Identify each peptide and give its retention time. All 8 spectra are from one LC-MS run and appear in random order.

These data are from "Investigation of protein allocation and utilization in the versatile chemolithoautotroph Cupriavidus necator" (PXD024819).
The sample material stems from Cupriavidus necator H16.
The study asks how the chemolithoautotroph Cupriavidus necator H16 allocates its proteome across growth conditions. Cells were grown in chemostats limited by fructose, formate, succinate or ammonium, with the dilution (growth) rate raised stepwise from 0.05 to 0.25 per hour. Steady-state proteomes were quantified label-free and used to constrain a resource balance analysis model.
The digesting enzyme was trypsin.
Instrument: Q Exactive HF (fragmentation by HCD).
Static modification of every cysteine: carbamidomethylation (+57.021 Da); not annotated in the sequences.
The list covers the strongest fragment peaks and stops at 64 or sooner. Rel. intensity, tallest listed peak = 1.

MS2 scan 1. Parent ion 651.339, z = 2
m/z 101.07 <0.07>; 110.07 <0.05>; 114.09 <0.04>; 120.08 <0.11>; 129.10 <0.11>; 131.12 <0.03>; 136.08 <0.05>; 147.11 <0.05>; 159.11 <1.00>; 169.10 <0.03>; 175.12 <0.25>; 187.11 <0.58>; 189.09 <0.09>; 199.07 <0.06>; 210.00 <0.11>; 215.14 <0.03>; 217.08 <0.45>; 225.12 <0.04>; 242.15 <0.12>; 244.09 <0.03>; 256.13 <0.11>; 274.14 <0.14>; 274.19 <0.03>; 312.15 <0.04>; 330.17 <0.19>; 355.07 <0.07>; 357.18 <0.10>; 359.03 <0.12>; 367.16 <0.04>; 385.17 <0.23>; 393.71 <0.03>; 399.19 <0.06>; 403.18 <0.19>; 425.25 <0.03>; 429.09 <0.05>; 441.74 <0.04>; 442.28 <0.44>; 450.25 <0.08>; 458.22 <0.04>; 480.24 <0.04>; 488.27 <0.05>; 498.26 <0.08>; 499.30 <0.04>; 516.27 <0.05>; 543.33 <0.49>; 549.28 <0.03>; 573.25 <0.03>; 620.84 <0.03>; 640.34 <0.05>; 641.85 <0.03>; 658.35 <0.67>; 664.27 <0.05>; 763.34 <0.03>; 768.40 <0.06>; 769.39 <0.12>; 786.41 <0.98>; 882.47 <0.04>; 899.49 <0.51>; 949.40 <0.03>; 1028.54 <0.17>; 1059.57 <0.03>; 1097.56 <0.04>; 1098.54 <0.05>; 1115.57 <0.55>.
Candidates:
- SVSELQDTPAVR [99%]
Peaks accounted for: 101.07 Q immonium; 159.11 a2; 169.10 b2-H2O; 175.12 y1; 187.11 b2; 189.09 int SE-CO; 199.07 int SE-H2O; 217.08 int SE; 242.15 int LQ; 244.09 int QD; 256.13 b3-H2O; 274.14 b3; 274.19 y2; 312.15 int SEL-H2O; 330.17 int SEL; 357.18 int LQD; 385.17 b4-H2O; 393.71 y7++; 403.18 b4; 425.25 y4-NH3; 441.74 y8-NH3++; 442.28 y4; 450.25 y8++; 458.22 int SELQ; 488.27 a5; 498.26 b5-H2O; 516.27 b5; 543.33 y5; 549.28 y10-H2O++; 640.34 y6-H2O; 658.35 y6; 768.40 y7-H2O; 769.39 y7-NH3; 786.41 y7; 882.47 y8-NH3; 899.49 y8; 1028.54 y9; 1097.56 y10-H2O; 1098.54 y10-NH3; 1115.57 y10
Eluted at 29.2 min

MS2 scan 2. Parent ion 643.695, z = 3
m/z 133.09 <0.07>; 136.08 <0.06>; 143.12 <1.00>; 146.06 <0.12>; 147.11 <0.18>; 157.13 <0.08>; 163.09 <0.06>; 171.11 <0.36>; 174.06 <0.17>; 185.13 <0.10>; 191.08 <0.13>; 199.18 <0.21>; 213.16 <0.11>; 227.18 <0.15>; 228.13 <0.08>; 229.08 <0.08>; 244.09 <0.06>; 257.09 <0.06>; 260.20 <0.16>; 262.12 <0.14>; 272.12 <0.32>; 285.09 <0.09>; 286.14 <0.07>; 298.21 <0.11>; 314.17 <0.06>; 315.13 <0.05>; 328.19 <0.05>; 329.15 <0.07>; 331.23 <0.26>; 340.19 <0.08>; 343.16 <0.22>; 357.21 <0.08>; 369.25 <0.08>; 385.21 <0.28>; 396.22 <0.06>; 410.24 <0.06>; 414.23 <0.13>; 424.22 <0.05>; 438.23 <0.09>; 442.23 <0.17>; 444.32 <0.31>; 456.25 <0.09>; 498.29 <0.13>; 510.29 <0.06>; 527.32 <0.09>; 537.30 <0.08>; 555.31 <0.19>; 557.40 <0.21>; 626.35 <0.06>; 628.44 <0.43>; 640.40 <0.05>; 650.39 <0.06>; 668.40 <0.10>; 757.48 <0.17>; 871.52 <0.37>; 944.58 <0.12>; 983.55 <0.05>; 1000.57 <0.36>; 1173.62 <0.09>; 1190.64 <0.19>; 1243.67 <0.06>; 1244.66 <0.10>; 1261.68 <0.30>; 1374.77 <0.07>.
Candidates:
- GLGDVLIAW[Trp->Kynurenin]ENEAILAIK [90%]
Peaks accounted for: 143.12 a2; 147.11 y1; 157.13 int IA-CO; 171.11 b2; 185.13 int IA; 199.18 int LI-CO; 213.16 int VL; 227.18 int LI; 228.13 b3; 244.09 int EN; 260.20 y2; 262.12 int AW[Trp->Kynurenin]; 272.12 int GDV; 286.14 int LGD; 298.21 int LIA; 314.17 int EAI; 315.13 int NEA; 328.19 int DVL; 331.23 y3; 343.16 b4; 369.25 int AILA; 385.21 int LGDV; 414.23 a5; 424.22 b5-H2O; 442.23 b5; 444.32 y4; 527.32 a6; 537.30 b6-H2O; 555.31 b6; 557.40 y5; 628.44 y6; 640.40 a7; 650.39 b7-H2O; 668.40 b7; 757.48 y7; 871.52 y8; 983.55 y9-NH3; 1000.57 y9; 1173.62 y10-NH3; 1190.64 y10; 1243.67 y11-H2O; 1244.66 y11-NH3; 1261.68 y11; 1374.77 y12
Eluted at 81.8 min

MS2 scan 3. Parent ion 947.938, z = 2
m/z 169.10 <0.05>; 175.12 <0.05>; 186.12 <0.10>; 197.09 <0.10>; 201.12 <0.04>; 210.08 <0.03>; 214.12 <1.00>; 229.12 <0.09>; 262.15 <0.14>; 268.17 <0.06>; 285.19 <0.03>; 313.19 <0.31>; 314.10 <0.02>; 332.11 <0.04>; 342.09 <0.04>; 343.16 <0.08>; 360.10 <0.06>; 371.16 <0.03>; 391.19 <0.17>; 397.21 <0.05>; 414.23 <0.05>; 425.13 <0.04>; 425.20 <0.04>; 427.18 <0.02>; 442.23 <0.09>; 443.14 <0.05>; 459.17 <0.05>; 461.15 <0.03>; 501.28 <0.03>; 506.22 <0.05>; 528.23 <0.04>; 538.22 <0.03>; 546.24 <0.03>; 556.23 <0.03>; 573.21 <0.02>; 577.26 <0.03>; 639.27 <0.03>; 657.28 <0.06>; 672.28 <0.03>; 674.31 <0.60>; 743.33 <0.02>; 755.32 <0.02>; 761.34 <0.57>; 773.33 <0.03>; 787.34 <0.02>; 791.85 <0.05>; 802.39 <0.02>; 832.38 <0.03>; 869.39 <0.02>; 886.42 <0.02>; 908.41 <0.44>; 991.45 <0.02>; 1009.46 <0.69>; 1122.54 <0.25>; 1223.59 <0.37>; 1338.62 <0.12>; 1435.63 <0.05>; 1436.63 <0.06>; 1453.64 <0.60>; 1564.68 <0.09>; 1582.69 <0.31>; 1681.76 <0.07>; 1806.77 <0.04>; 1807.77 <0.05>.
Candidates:
- VNVEN[Deamidated]DTLTFSPADESR [99%]
Peaks accounted for: 169.10 int PA; 175.12 y1; 186.12 a2; 197.09 b2-NH3; 201.12 int VE-CO; 214.12 b2; 229.12 int VE; 262.15 y2; 285.19 a3; 313.19 b3; 314.10 int N[Deamidated]DT-H2O; 332.11 int N[Deamidated]DT; 342.09 int EN[Deamidated]D-H2O; 343.16 int NVE; 360.10 int EN[Deamidated]D; 371.16 int SPAD; 391.19 y3; 414.23 a4; 425.20 b4-NH3; 442.23 b4; 459.17 int VEN[Deamidated]D; 461.15 int EN[Deamidated]DT; 506.22 y4; 577.26 y5; 657.28 y6-NH3; 672.28 b6; 674.31 y6; 743.33 y7-H2O; 755.32 b7-H2O; 761.34 y7; 773.33 b7; 791.85 y14++; 832.38 y15-H2O++; 869.39 b8-NH3; 886.42 b8; 908.41 y8; 991.45 y9-H2O; 1009.46 y9; 1122.54 y10; 1223.59 y11; 1338.62 y12; 1435.63 y13-H2O; 1436.63 y13-NH3; 1453.64 y13; 1564.68 y14-H2O; 1582.69 y14; 1681.76 y15
Eluted at 41.9 min

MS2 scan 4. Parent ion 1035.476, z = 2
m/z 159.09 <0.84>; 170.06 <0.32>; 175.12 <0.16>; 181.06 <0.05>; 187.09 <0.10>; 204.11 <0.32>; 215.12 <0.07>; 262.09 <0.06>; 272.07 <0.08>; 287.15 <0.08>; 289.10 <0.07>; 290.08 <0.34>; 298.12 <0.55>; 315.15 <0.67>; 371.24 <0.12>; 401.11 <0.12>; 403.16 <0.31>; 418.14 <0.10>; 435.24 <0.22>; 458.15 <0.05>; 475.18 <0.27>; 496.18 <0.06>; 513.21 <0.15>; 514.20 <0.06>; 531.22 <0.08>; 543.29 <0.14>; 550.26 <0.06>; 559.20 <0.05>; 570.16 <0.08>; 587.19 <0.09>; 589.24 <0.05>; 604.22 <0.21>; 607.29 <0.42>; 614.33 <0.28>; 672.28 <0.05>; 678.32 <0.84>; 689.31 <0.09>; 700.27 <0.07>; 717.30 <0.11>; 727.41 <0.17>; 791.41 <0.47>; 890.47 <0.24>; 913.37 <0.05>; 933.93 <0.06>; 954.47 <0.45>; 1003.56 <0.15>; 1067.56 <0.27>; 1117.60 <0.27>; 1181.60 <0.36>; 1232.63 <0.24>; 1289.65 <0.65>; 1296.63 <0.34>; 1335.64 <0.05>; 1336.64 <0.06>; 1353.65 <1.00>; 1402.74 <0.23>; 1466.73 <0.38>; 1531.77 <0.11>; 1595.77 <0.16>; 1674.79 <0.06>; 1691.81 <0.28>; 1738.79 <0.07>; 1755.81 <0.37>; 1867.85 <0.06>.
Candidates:
- WQCELGN[Deamidated]NLYIAGDM[Oxidation]LR [98%]
Peaks accounted for: 159.09 W immonium; 175.12 y1; 262.09 int CE-CO; 272.07 int CE-H2O; 287.15 a2; 289.10 int QC; 290.08 int CE; 298.12 b2-NH3; 315.15 b2; 371.24 y3-CH4SO; 403.16 int CEL; 418.14 int QCE; 435.24 y3; 458.15 b3-NH3; 475.18 b3; 531.22 int QCEL; 543.29 y5-CH4SO; 550.26 y4; 587.19 b4-NH3; 604.22 b4; 607.29 y5; 614.33 y6-CH4SO; 678.32 y6; 689.31 a5; 700.27 b5-NH3; 717.30 b5; 727.41 y7-CH4SO; 791.41 y7; 890.47 y8-CH4SO; 933.93 y16-NH3++; 954.47 y8; 1003.56 y9-CH4SO; 1067.56 y9; 1117.60 y10-CH4SO; 1181.60 y10; 1232.63 y11-CH4SO; 1289.65 y12-CH4SO; 1296.63 y11; 1335.64 y12-H2O; 1336.64 y12-H2O 13C; 1353.65 y12; 1402.74 y13-CH4SO; 1466.73 y13; 1531.77 y14-CH4SO; 1595.77 y14; 1691.81 y15-CH4SO; 1738.79 y15-NH3; 1755.81 y15
Eluted at 51.5 min

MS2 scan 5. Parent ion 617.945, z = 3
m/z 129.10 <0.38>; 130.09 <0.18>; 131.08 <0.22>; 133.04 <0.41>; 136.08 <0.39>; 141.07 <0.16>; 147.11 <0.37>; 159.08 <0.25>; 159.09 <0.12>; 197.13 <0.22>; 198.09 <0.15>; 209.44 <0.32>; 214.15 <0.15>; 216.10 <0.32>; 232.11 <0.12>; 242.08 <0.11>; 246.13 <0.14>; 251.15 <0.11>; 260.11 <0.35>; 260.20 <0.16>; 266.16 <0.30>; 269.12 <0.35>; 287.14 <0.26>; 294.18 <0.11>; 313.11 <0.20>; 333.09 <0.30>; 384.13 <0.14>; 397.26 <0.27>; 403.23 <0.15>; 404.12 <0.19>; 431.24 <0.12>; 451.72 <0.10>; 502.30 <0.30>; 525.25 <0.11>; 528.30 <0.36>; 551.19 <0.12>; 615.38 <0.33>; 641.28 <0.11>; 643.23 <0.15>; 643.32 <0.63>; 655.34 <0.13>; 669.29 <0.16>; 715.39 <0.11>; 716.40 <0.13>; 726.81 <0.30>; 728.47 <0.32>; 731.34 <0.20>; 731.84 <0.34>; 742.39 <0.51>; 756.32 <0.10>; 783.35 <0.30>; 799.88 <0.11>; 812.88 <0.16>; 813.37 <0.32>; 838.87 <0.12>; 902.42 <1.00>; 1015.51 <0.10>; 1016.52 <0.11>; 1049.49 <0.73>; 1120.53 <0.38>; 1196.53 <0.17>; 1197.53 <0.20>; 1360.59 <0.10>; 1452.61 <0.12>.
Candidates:
- ASQLN[Deamidated]GCAFCVDMHIK [99%]
Peaks accounted for: 129.10 y1-H2O; 130.09 y1-NH3; 131.08 a2; 133.04 C(cam) immonium; 141.07 b2-H2O; 147.11 y1; 159.08 b2; 198.09 int SQ-H2O; 216.10 int SQ; 232.11 int CV-CO; 251.15 int HI; 260.11 int CV; 260.20 y2; 269.12 b3-H2O; 287.14 b3; 333.09 int N[Deamidated]GC; 384.13 int DMH; 397.26 y3; 404.12 int N[Deamidated]GCA; 451.72 y7++; 525.25 y8++; 528.30 y4; 643.32 y5; 669.29 y11++; 726.81 y12++; 742.39 y6; 783.35 y13++; 902.42 y7; 1049.49 y8; 1120.53 y9; 1452.61 y12
Eluted at 41.2 min

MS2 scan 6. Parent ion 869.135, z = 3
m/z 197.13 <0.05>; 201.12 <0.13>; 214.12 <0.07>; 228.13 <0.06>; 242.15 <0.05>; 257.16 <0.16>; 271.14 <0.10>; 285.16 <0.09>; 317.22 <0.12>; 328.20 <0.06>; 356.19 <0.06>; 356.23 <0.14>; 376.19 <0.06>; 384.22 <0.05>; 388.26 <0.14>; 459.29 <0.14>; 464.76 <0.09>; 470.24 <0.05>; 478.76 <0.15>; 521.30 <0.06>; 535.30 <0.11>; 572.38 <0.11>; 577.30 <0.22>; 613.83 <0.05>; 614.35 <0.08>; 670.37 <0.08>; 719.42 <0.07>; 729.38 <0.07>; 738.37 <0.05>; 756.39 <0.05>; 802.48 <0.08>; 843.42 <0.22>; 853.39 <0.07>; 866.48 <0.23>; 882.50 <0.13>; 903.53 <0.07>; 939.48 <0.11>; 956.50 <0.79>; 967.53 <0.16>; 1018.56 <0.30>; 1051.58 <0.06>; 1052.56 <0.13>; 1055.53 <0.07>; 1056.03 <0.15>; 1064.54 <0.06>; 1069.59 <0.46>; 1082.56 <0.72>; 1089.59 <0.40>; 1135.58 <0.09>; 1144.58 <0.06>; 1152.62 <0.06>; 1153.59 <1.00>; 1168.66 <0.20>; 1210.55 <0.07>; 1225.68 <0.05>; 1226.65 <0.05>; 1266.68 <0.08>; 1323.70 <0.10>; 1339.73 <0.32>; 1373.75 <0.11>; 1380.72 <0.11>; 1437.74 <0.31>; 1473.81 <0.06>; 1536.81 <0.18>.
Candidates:
- SLADKVDNLIVGGGIAN[Deamidated]TFM[Oxidation]LAAGLK [99%]
Peaks accounted for: 201.12 b2; 214.12 int VGG; 228.13 int NL; 242.15 int GIA; 271.14 int VGGG; 285.16 int GGGI; 317.22 y3; 388.26 y4; 459.29 y5; 470.24 b9-NH3++; 478.76 b9++; 535.30 b10++; 572.38 y6; 577.30 y11++; 614.35 b6; 670.37 b14++; 719.42 y7; 729.38 b7; 802.48 y8-CH4SO; 843.42 b8; 866.48 y8; 903.53 y9-CH4SO; 939.48 b9-NH3; 956.50 b9; 967.53 y9; 1018.56 y10-CH4SO; 1051.58 b10-H2O; 1052.56 b10-NH3; 1064.54 y10-H2O; 1069.59 b10; 1082.56 y10; 1089.59 y11-CH4SO; 1135.58 y11-H2O; 1153.59 y11; 1168.66 b11; 1225.68 b12; 1266.68 y12; 1323.70 y13; 1339.73 b14; 1373.75 y15-CH4SO; 1380.72 y14; 1437.74 y15; 1536.81 y16
Eluted at 62.7 min

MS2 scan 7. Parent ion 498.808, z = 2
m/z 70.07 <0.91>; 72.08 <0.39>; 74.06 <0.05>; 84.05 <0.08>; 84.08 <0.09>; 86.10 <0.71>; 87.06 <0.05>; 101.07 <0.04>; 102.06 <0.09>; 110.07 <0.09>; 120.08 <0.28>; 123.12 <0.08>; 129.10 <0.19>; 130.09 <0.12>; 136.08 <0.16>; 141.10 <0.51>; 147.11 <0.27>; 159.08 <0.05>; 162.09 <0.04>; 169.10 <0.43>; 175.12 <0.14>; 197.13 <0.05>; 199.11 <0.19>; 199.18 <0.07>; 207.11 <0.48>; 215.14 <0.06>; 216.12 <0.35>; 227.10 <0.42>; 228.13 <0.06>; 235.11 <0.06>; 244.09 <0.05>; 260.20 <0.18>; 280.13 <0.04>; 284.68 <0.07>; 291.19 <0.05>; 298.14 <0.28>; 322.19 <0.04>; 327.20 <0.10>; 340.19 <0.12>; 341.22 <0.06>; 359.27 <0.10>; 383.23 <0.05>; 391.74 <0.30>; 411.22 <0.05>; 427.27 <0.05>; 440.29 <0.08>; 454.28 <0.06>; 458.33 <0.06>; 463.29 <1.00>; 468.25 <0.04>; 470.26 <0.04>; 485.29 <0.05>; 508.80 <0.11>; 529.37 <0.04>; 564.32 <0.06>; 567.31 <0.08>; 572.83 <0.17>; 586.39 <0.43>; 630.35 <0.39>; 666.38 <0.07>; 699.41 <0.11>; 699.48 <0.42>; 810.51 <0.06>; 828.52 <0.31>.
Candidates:
- APELGAVVIK [99%]
Peaks accounted for: 70.07 P immonium; 72.08 V immonium; 84.05 E-H2O immonium; 84.08 K-NH3 immonium; 86.10 L/I immonium; 102.06 E immonium; 129.10 y1-H2O; 130.09 y1-NH3; 141.10 a2; 147.11 y1; 169.10 b2; 199.11 int PE-CO; 227.10 int PE; 228.13 int GAV; 260.20 y2; 280.13 b3-H2O; 298.14 b3; 327.20 int GAVV; 340.19 int PEL; 341.22 int LGAV; 359.27 y3; 383.23 a4; 411.22 b4; 454.28 y9-H2O++; 458.33 y4; 463.29 y9++; 468.25 b5; 529.37 y5; 567.31 int PELGAV; 586.39 y6; 699.48 y7; 810.51 y8-H2O; 828.52 y8
Eluted at 38.5 min

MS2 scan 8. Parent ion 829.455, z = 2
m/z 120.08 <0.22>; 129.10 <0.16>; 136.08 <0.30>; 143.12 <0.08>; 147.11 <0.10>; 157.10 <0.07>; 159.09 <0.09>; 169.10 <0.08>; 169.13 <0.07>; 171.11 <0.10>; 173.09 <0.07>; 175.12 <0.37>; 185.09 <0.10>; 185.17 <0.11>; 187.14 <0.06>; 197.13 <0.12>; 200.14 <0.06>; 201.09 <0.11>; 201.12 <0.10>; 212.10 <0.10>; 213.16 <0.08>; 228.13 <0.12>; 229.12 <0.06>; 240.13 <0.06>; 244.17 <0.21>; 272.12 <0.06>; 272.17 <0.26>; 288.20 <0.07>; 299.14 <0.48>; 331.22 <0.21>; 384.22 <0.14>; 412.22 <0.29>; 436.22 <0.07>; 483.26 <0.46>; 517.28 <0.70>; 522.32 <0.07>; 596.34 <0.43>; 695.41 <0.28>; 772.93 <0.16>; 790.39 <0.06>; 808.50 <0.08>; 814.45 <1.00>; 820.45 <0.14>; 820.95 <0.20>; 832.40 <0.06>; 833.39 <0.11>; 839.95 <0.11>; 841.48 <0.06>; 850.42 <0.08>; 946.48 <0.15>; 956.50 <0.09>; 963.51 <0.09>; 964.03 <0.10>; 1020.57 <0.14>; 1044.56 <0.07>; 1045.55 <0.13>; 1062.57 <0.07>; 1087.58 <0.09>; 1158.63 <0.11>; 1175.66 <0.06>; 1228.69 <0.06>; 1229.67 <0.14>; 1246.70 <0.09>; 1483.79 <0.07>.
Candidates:
- [Delta:H(2)C(2)]-SANIALVLFADGERR [90%]
Peaks accounted for: 120.08 F immonium; 157.10 a2; 175.12 y1; 185.09 b2; 185.17 int LV-CO; 200.14 int NI-CO; 213.16 int LV; 228.13 int NI; 299.14 b3; 331.22 y2; 384.22 a4; 412.22 b4; 483.26 b5; 517.28 y4; 596.34 b6; 695.41 b7; 772.93 y14++; 808.50 b8; 820.45 precursor-H2O++; 820.95 precursor-NH3++; 832.40 y7-H2O; 833.39 y7-NH3; 850.42 y7; 946.48 y8-NH3; 963.51 y8; 1044.56 y9-H2O; 1045.55 y9-NH3; 1062.57 y9; 1158.63 y10-NH3; 1175.66 y10; 1228.69 y11-H2O; 1229.67 y11-NH3; 1246.70 y11; 1483.79 b14
Eluted at 58.6 min